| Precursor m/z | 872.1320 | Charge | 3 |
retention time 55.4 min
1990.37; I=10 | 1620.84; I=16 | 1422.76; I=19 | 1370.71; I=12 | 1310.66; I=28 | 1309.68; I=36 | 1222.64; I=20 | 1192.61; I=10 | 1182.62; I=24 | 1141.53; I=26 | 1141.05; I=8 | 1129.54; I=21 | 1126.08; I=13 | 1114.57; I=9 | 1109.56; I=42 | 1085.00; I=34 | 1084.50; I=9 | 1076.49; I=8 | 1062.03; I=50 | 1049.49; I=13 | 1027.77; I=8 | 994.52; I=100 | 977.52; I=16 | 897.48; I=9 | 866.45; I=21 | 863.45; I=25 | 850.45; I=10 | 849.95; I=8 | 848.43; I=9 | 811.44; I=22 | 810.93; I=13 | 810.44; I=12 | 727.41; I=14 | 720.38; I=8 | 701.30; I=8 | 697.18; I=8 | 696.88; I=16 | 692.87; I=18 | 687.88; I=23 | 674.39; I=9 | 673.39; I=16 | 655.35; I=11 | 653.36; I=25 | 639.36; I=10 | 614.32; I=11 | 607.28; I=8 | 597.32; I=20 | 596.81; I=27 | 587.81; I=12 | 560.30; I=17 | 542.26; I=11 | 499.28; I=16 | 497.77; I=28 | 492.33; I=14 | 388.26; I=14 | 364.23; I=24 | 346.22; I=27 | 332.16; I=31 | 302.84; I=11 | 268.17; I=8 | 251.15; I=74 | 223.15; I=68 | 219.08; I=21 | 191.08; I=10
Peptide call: HILKPGTTESGALSLDPSHIGDLQK (0.99)
Modifications: none
Molecular formula: C114H188N32O38
Backbone bonds with an ion: 13 of 24
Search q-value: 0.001
Source protein: FMR1-interacting protein NUFIP2 (Nufip2, Q5F2E7)
Measured neutral mass: 2613.374 Da
Termini: one end was not made by the enzyme
Peak identities: 388.26 [y3] | 560.30 [y5] | 673.39 [y6] | 810.44 [y7] | 897.48 [y8] | 994.52 [y9] | 497.77 [y9^2+] | 1109.56 [y10] | 1222.64 [y11] | 1309.68 [y12] | 655.35 [y12^2+] | 1422.76 [y13] | 1062.03 [y21^2+] | 1126.08 [y22^2+] | 1182.62 [y23^2+] | 251.15 [b2] | 364.23 [b3] | 492.33 [b4] | 1192.61 [b12] | 596.81 [b12^2+] | 653.36 [b13^2+] | 696.88 [b14^2+] | 1620.84 [b16] | 810.93 [b16^2+] | 977.52 [y9-NH3] | 346.22 [b3-H2O] | 587.81 [b12-H2O^2+] | 687.88 [b14-H2O^2+] | 850.45 [b17-H2O^2+] | 223.15 [a2] | 866.45 [precursor-NH3^3+] | 607.28 [PSHIGD internal]

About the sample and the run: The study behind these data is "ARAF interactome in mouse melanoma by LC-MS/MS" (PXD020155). In terms of species, the sample is from Mus musculus. The study asks which proteins bind ARAF in NRAS-mutated mouse melanoma cells. Endogenous ARAF was immunoprecipitated from ARAF-only cells (BRAF and CRAF double knockout, 5 replicates) and from control cells with shRNA knockdown of ARAF (4 replicates). The immune complexes were compared by label-free quantitative LC-MS/MS. The sample: strain: NRAS-mutated mouse melanoma cells; material: cultured melanoma cells; medium: HAM F-12 with 10% fetal bovine serum; extract: anti-ARAF immunoprecipitation, on-bead tryptic digest. The peptides result from digestion with trypsin. MS/MS on Q Exactive HF-X, fragmentation by HCD.